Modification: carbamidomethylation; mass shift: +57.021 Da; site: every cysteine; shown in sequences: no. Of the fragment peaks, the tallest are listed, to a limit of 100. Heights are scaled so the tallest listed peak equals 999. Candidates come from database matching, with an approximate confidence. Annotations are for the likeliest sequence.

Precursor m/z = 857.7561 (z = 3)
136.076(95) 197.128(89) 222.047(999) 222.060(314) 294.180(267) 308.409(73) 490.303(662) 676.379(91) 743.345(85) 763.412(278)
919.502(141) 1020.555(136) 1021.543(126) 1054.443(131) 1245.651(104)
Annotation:
294.180,y2
197.128,y3 2+
490.303,y4
676.379,y5
763.412,y6
919.502,y8
1020.555,y9
1054.443,b10
Peptide call: DFKGSADDFAVGGAGGVTGVSWPVFK, fairly high, 90%
Molecular formula: C118H171N29O36
Calculated mass: 2570.2442 Da
Precursor mass error: +0.9 ppm
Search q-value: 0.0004
Protein: Eukaryotic translation initiation factor 3 subunit B (KK1_043450, A0A151QYS0)
Residues: 300-325

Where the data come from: The biological material was derived from Cajanus cajan. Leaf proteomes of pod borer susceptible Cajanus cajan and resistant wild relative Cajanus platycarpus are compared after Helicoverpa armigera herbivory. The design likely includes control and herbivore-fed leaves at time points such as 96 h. Conditions of this sample: material: leaf. Digestion: trypsin. Tandem mass spectra were obtained on Q Exactive HF.